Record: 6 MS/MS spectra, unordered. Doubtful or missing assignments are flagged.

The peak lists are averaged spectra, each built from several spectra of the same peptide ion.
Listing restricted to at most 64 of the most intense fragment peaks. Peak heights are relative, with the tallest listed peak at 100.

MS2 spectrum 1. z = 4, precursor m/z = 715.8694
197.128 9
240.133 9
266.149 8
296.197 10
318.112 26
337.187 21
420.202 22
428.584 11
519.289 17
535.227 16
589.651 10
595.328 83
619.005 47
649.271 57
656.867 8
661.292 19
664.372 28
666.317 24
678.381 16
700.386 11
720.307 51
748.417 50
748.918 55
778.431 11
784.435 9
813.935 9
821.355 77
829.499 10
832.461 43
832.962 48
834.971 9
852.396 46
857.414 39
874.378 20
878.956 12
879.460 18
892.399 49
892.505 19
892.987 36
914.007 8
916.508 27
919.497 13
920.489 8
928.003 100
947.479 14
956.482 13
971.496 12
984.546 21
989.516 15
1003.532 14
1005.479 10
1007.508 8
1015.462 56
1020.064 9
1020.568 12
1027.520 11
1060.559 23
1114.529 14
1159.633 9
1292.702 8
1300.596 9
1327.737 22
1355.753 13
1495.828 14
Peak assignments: 420.202 -> y_3, 535.227 -> y_4, 649.271 -> y_5, 720.307 -> y_6, 821.355 -> y_7, 874.378 -> y_8-H2O, 892.399 -> y_8, 892.987 -> b_16(2+), 919.497 -> b_17-H2O(2+), 1005.479 -> y_9, 1020.568 -> b_19(2+), 1159.633 -> b_10-NH3
Ranked matches:
1. KN[Deamidated]VKPVHQMLHSVGLDALATANDMNR 0.90
Chemical formula: C121H202N38O38S2
Organism: Escherichia coli
Residues whose order the peaks leave open: K1-D16, M24-R26

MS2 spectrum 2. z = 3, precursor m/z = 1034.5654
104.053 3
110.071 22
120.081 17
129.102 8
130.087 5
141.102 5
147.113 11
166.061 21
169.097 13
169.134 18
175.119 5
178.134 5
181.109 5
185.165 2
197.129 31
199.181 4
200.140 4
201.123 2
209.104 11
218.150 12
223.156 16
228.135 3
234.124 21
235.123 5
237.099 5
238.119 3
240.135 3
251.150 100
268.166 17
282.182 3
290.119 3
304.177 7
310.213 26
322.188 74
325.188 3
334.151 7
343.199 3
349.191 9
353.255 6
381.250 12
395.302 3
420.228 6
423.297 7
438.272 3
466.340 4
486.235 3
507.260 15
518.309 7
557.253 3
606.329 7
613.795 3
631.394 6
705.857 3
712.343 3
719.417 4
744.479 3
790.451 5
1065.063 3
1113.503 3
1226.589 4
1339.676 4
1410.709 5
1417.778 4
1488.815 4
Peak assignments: 104.053 -> imm M, 110.071 -> imm H, 120.081 -> imm F, 129.102 -> y_1-H2O, 130.087 -> y_1-NH3, 141.102 -> internal AP-CO, 147.113 -> y_1, 169.097 -> internal AP, 169.134 -> internal PV-CO, 181.109 -> internal HA-CO, 197.129 -> internal PV, 200.140 -> y_2-H2O, 201.123 -> y_2-NH3, 209.104 -> internal HA, 218.150 -> y_2, 223.156 -> a_2, 228.135 -> internal NL, 251.150 -> b_2, 268.166 -> internal APV, 290.119 -> internal SAM, 304.177 -> b_3-H2O, 310.213 -> internal PVI, 322.188 -> b_3, 343.199 -> internal IAGT, 349.191 -> y_3, 381.250 -> internal APVI, 420.228 -> y_4, 423.297 -> internal PVII, 507.260 -> y_5, 518.309 -> b_5, 606.329 -> y_6, 631.394 -> b_6, 719.417 -> y_7, 744.479 -> b_7, 790.451 -> y_8, 1065.063 -> y_21(2+), 1417.778 -> y_14, 1488.815 -> y_15
Ranked matches:
1. LHAPVIIAGTPGTFTHAGTENLLALVSAMAK 0.99
Chemical formula: C140H229N37O40S
Organism: Escherichia coli
Residues whose order the peaks leave open: L1-H2, P4-V5, A8-T10, P11-H16, G18-L23

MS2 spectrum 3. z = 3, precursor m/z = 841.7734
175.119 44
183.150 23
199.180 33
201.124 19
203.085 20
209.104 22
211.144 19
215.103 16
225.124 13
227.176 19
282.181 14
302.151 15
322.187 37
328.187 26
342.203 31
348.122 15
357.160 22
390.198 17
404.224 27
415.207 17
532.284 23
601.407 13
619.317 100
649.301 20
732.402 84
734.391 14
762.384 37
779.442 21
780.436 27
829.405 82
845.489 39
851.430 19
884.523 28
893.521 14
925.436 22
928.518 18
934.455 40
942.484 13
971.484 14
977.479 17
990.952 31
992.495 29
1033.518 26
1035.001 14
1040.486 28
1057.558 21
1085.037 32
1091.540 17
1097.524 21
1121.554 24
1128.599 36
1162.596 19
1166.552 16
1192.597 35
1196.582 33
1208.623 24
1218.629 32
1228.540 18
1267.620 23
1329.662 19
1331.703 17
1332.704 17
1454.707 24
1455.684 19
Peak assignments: 175.119 -> y_1, 348.122 -> internal AEM[Oxidation], 404.224 -> y_3, 532.284 -> y_4, 601.407 -> b_5, 619.317 -> y_5, 732.402 -> y_6, 845.489 -> y_7, 928.518 -> y_8-CH4SO, 1057.558 -> y_9-CH4SO, 1121.554 -> y_9, 1128.599 -> y_10-CH4SO, 1192.597 -> y_10, 1218.629 -> b_13, 1331.703 -> b_14, 1332.704 -> b_14 iso1
Ranked matches:
1. KIVFLGAGSAGC[Carbamidomethyl]GIAEM[Oxidation]IISQTQR 0.90
Chemical formula: C108H183N31O34S2
Organism: Escherichia coli
Residues whose order the peaks leave open: K1-L5, G6-G13, E16-M17, T22-Q23

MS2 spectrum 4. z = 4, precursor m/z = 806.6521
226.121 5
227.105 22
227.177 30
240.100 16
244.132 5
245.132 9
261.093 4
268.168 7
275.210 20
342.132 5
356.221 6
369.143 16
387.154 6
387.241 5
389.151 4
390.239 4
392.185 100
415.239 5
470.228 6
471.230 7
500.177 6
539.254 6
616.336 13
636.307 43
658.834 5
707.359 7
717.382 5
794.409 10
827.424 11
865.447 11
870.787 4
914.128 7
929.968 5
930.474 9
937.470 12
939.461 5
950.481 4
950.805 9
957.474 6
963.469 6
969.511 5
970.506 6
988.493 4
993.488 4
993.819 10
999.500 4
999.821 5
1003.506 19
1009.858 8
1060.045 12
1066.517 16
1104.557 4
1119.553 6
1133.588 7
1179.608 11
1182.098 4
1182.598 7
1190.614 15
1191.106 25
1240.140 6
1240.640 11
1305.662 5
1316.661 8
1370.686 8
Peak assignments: 227.105 -> internal PE, 227.177 -> b_2, 244.132 -> internal DK, 261.093 -> internal EM, 275.210 -> y_2, 342.132 -> internal PED, 356.221 -> b_3, 369.143 -> internal EQE-H2O, 387.154 -> internal EQE, 389.151 -> internal QEM, 390.239 -> y_3, 470.228 -> internal PEDK, 616.336 -> y_5, 658.834 -> y_11(2+), 717.382 -> y_6, 794.409 -> y_20(3+), 827.424 -> y_21(3+), 865.447 -> y_15(2+), 914.128 -> y_23(3+), 929.968 -> y_16(2+), 930.474 -> y_16(2+) iso1, 937.470 -> y_8, 999.821 -> y_25(3+), 1003.506 -> y_17(2+), 1060.045 -> y_18(2+), 1066.517 -> y_9, 1133.588 -> y_19(2+), 1179.608 -> y_10, 1182.098 -> y_20-H2O(2+), 1182.598 -> y_20-NH3(2+), 1191.106 -> y_20(2+), 1240.640 -> y_21(2+), 1316.661 -> y_11, 1370.686 -> y_23(2+)
Ranked matches:
1. LLEQEMVN[Deamidated]FLFEGKEVHIEGYTPEDKK 0.99
Chemical formula: C146H223N33O47S
Organism: Escherichia coli
Residues whose order the peaks leave open: E5-M6, G13-V16, G20-Y21, P23-E24

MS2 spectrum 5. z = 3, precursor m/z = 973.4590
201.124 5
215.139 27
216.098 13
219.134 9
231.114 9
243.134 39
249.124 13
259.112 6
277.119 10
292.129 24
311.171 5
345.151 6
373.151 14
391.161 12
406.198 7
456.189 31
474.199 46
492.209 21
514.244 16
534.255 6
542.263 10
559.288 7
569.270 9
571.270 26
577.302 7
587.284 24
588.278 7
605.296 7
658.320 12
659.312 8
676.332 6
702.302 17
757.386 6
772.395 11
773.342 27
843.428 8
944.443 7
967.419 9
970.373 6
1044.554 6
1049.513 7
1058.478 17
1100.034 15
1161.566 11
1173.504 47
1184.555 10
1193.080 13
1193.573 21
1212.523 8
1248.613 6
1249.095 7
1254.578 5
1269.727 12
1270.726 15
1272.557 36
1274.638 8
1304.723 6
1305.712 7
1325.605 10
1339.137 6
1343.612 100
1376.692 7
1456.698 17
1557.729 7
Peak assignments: 201.124 -> y_2-H2O, 215.139 -> a_2, 219.134 -> y_2, 243.134 -> b_2, 406.198 -> b_3, 534.255 -> b_4, 1049.513 -> y_20(2+), 1100.034 -> y_21(2+), 1161.566 -> y_11, 1184.555 -> y_22-NH3(2+), 1193.080 -> y_22(2+), 1193.573 -> y_22(2+) iso1, 1274.638 -> y_12
Ranked matches:
1. LEYQWTNN[Deamidated]IGDAHTIGTRPDN[Deamidated]GMLSL 0.45
2. LEYQWTN[Deamidated]NIGDAHTIGTRPDN[Deamidated]GMLSL 0.40
The peaks do not settle the modification site.
Organism: Escherichia coli

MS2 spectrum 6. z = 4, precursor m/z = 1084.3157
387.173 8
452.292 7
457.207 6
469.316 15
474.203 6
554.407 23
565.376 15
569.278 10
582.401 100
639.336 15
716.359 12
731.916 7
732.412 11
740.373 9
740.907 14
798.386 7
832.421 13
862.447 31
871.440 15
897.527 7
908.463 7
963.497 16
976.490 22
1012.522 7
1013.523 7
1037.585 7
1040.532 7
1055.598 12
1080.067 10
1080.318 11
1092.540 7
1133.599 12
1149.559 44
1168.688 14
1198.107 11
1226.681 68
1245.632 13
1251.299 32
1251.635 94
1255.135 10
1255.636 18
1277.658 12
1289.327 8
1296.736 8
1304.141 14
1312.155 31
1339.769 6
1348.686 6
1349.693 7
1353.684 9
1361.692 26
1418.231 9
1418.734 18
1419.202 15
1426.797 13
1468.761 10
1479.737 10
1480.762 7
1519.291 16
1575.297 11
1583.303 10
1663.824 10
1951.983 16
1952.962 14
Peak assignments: 387.173 -> internal PSMA, 452.292 -> b_4-NH3, 469.316 -> b_4, 474.203 -> internal PSMAS, 554.407 -> a_5, 565.376 -> b_5-NH3, 582.401 -> b_5, 639.336 -> y_11(2+), 740.373 -> y_13(2+), 740.907 -> b_14-H2O(2+), 862.447 -> y_7, 897.527 -> b_8, 908.463 -> y_24(3+), 963.497 -> y_8, 976.490 -> y_17(2+), 1013.523 -> y_27(3+), 1037.585 -> b_10-H2O, 1040.532 -> y_18(2+), 1055.598 -> b_10, 1080.067 -> p-NH3(4+), 1080.318 -> p-NH3(4+) iso1, 1092.540 -> y_9, 1133.599 -> y_20(2+), 1149.559 -> y_10, 1168.688 -> b_11, 1198.107 -> y_21(2+), 1251.635 -> y_34(3+), 1255.135 -> y_22(2+), 1255.636 -> y_22(2+) iso1, 1277.658 -> y_11, 1289.327 -> y_35(3+), 1296.736 -> b_12, 1304.141 -> y_23-NH3(2+), 1348.686 -> y_12, 1349.693 -> y_12 iso1, 1353.684 -> y_24-NH3(2+), 1418.734 -> y_25(2+), 1479.737 -> y_13, 1480.762 -> y_13 iso1, 1575.297 -> y_28-NH3(2+), 1951.983 -> y_17, 1952.962 -> y_17 iso1
Ranked matches:
1. KLNLIPSMASIQTTLVN[Deamidated]NEVSKPLFDMAKGETPFEINSR 0.50
2. KLNLIPSMASIQTTLVNN[Deamidated]EVSKPLFDMAKGETPFEINSR 0.40
3. KLNLIPSMASIQ[Deamidated]TTLVNNEVSKPLFDMAKGETPFEINSR 0.05
The peaks do not settle the modification site.
Organism: Escherichia coli

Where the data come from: The sample material stems from Escherichia coli. Fragmentation: HCD.